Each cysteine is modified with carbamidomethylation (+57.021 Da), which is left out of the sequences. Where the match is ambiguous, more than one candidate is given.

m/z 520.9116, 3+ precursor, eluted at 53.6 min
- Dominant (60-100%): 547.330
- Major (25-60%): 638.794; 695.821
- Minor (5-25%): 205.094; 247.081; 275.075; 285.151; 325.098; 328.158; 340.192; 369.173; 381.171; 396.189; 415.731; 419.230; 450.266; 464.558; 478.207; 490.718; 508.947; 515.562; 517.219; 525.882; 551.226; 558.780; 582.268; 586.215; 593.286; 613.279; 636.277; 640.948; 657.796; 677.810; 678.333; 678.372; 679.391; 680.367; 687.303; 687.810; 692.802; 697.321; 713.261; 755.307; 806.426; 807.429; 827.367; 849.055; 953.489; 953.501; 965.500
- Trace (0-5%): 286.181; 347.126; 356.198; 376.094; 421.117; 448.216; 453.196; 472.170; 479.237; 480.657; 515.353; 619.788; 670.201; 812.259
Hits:
* GLNCYFQMPFRK | 99%
PTMs: only the fixed ones; Mass error: -15.8 ppm; Share of listed intensity explained: 46%; Measured neutral mass: 1559.713 Da
Interpreted peaks:
y4 547.330
y10^2 695.821
y9^2 638.794
y5 678.372
y8^2 558.780
y10-NH3^2 13C 687.810
y6 806.426
b6 755.307
y10-NH3^2 687.303
y7 953.501
int. LNCY 551.226
b3 285.151
y2-NH3 286.181

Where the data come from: Digestion: trypsin.